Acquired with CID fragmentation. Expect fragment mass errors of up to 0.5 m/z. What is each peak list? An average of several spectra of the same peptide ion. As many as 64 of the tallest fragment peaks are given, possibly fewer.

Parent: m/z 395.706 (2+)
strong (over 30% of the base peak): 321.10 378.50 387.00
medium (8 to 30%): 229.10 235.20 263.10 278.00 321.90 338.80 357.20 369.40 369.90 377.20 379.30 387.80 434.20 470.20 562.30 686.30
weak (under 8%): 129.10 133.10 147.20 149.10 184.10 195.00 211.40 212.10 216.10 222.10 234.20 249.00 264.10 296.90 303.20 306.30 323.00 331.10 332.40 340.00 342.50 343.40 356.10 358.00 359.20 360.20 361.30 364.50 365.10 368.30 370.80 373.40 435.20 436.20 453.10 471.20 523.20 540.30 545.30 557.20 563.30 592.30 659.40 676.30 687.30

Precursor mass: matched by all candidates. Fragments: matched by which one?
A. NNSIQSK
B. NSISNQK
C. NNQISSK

C

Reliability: 0.99
Identified fragments: 147.20 is y1; 212.10 is b2-NH3; 229.10 is b2; 234.20 is y2; 303.20 is y3-H2O; 321.10 is y3; 338.80 is y6(2+); 357.20 is b3; 387.00 is precursor-H2O(2+); 434.20 is y4; 435.20 is y4 iso1; 453.10 is b4-NH3; 470.20 is b4; 471.20 is b4 iso1; 545.30 is y5-NH3; 557.20 is b5; 562.30 is y5; 563.30 is y5 iso1; 676.30 is y6